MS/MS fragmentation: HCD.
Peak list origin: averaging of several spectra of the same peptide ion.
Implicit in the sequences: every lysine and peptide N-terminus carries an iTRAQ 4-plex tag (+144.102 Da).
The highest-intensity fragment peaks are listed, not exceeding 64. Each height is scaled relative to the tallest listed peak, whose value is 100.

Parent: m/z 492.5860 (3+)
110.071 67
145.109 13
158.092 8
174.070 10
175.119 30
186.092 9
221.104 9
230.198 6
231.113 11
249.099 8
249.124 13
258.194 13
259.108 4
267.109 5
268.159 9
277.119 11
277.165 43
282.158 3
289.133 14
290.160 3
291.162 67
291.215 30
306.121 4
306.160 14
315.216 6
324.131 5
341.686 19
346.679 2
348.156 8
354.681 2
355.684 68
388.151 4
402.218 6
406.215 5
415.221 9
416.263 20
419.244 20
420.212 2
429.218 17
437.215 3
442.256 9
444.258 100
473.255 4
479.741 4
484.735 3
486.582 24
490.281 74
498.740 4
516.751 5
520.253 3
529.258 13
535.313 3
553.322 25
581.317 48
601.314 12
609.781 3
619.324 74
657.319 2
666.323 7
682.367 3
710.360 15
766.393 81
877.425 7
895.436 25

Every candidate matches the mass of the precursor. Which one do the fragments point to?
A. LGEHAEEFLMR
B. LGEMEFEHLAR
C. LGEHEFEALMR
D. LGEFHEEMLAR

It is C, LGEHEFEALMR.

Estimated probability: 99%
Fragment annotation: [(175.12, "y1"), (306.16, "y2"), (419.24, "y3"), (490.28, "y4"), (619.32, "y5"), (766.39, "y6"), (895.44, "y7"), (516.75, "y8^2"), (609.78, "y10^2"), (258.19, "b1"), (315.22, "b2"), (444.26, "b3"), (581.32, "b4"), (291.16, "b4^2"), (710.36, "b5"), (355.68, "b5^2"), (429.22, "b6^2"), (529.26, "b8^2"), (158.09, "y1-17"), (289.13, "y2-17"), (402.22, "y3-17"), (473.26, "y4-17"), (601.31, "y5-18"), (877.43, "y7-18"), (282.16, "b4-18^2"), (346.68, "b5-18^2"), (420.21, "b6-18^2"), (484.74, "b7-18^2"), (520.25, "b8-18^2"), (230.20, "a1"), (416.26, "a3"), (553.32, "a4"), (682.37, "a5"), (486.58, "precursor-18^3"), (249.10, "EH-18 internal"), (249.12, "EF-28 internal"), (259.11, "EF-18 internal"), (267.11, "EH internal"), (277.12, "EF internal"), (306.12, "GEH-18 internal"), (324.13, "GEH internal"), (348.16, "FEA internal"), (110.07, "imm H"), (145.11, "tag ion")]